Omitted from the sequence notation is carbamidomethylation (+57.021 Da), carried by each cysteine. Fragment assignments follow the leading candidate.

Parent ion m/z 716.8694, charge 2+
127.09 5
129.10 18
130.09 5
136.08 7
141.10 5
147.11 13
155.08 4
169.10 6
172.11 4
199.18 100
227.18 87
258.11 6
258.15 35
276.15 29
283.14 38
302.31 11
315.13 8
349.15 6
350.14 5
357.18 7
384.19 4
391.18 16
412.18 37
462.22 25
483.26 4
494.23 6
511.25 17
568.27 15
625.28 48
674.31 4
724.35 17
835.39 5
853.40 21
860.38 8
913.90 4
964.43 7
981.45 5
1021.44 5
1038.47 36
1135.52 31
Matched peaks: 199.18: a2 | 227.18: b2 | 625.28: y5 | 283.14: int PGQ | 412.18: int PGQE | 1038.47: y9 | 258.15: y2-H2O | 1135.52: y10 | 276.15: y2 | 462.22: y4 | 853.40: y7 | 129.10: y1-H2O | 511.25: int PGQEV | 724.35: y6 | 391.18: y3 | 568.27: y10++ | 147.11: y1 | 315.13: int GQE | 357.18: int QEV | 964.43: y8-NH3 | 136.08: imm Y | 169.10: int AP | 1021.44: y9-NH3 | 141.10: int AP-CO | 130.09: y1-NH3 | 350.14: int YAD | 981.45: y8 | 127.09: int PG-CO | 835.39: y7-H2O | 674.31: int PGQEVY | 155.08: int PG
What it could be:
1. LLAPGQEVYADEK, probability 0.99
Monoisotopic mass: 1431.7246 Da; Precursor error: -0.2 ppm; Matched intensity: 93%; Bond coverage: 11 of 12; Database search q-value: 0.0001; Source protein: Mucin-2 (Fcgbpl1, E9PVG8); Location: 391-403; Protein's organism: Mus musculus; Stretches of unproven order: none

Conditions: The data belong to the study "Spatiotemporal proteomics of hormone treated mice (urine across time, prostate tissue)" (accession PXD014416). In terms of species, the sample is from Mus musculus. Recorded for this sample: material: prostate; treatment: untreated; time: 8 weeks. The digestion used trypsin. The fragmentation method was HCD, and the measurements were made on Q Exactive.